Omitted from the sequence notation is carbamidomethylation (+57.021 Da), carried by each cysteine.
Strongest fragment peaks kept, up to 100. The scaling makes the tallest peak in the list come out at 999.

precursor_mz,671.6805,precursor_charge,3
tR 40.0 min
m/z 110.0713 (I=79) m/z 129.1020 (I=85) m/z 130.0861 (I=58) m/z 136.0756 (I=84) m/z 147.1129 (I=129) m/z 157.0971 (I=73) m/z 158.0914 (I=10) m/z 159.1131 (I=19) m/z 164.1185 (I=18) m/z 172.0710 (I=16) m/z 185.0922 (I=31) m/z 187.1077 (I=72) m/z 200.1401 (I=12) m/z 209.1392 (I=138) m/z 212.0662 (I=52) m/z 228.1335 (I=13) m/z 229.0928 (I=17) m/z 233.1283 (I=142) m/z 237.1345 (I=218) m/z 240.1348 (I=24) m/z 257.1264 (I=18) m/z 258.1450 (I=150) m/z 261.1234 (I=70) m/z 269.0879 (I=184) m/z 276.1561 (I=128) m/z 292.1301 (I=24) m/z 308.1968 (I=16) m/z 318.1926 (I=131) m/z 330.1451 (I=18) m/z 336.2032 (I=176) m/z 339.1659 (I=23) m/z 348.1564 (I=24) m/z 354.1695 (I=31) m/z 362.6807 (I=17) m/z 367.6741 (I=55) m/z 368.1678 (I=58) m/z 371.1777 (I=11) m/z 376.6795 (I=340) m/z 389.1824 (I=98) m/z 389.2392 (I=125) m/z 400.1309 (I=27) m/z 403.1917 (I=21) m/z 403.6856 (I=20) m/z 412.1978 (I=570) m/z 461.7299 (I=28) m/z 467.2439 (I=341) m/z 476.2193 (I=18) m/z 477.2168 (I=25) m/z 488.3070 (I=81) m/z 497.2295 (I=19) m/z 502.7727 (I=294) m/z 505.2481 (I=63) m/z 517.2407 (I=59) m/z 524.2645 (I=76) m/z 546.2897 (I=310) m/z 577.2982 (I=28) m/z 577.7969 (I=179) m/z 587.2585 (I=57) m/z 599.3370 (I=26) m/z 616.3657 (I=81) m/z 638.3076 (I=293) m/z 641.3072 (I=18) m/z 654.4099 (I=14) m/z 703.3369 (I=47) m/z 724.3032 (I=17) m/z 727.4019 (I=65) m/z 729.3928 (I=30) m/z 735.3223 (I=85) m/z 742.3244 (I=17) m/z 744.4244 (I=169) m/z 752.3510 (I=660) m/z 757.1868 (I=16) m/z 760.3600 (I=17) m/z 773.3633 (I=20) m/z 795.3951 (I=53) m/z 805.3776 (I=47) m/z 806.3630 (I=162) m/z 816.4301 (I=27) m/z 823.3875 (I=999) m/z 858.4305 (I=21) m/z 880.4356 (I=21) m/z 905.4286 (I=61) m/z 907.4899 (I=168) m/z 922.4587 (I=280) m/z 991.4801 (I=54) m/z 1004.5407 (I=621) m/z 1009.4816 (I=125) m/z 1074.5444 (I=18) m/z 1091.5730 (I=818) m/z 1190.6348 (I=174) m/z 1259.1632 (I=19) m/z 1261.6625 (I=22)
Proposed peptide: HVVMGNNAVSPYQQVIEK
Assignment confidence: confident, 99%
Modifications: none
Chemical formula: C88H141N25O27S
Calculated monoisotopic mass: 2012.0149 Da
Precursor error: +2.3 ppm
Matched intensity: 91%
Source protein: Eukaryotic translation initiation factor 3 subunit E (EIF3E, P60228)
Peak annotations: 110.0713 -> Imm-H, 129.1020 -> y1-H2O, 130.0861 -> y1-NH3, 136.0756 -> Imm-Y, 147.1129 -> y1, 157.0971 -> int SP-CO, 159.1131 -> int VS-CO, 172.0710 -> int GN, 185.0922 -> int SP, 187.1077 -> int VS, 200.1401 -> int QV-CO, 209.1392 -> a2, 228.1335 -> int QV, 229.0928 -> int NN, 233.1283 -> int PY-CO, 237.1345 -> b2, 257.1264 -> int QQ, 258.1450 -> y2-H2O, 261.1234 -> int PY, 276.1561 -> y2, 292.1301 -> int YQ, 318.1926 -> b3-H2O, 330.1451 -> int SPY-H2O, 336.2032 -> b3, 348.1564 -> int SPY, 367.6741 -> b7-H2O++, 368.1678 -> b7-NH3++, 376.6795 -> b7++, 389.1824 -> int PYQ, 389.2392 -> y3, 403.1917 -> b8-H2O++, 403.6856 -> b8-NH3++, 412.1978 -> b8++, 461.7299 -> b9++, 467.2439 -> b4, 488.3070 -> y4, 502.7727 -> y8++, 505.2481 -> b10++, 517.2407 -> int PYQQ, 524.2645 -> b5, 546.2897 -> y9++, 599.3370 -> y5-NH3, 616.3657 -> y5, 638.3076 -> b6, 727.4019 -> y6-NH3, 729.3928 -> int PYQQVI, 735.3223 -> b7-NH3, 744.4244 -> y6, 752.3510 -> b7, 795.3951 -> a8, 805.3776 -> b8-H2O, 806.3630 -> b8-NH3, 823.3875 -> b8, 880.4356 -> y16-NH3++, 905.4286 -> b9-NH3, 907.4899 -> y7, 922.4587 -> b9, 991.4801 -> b10-H2O, 1004.5407 -> y8, 1009.4816 -> b10, 1074.5444 -> y9-NH3, 1091.5730 -> y9, 1190.6348 -> y10

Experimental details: Sampled organism(s): Homo sapiens. The data were collected using HCD fragmentation.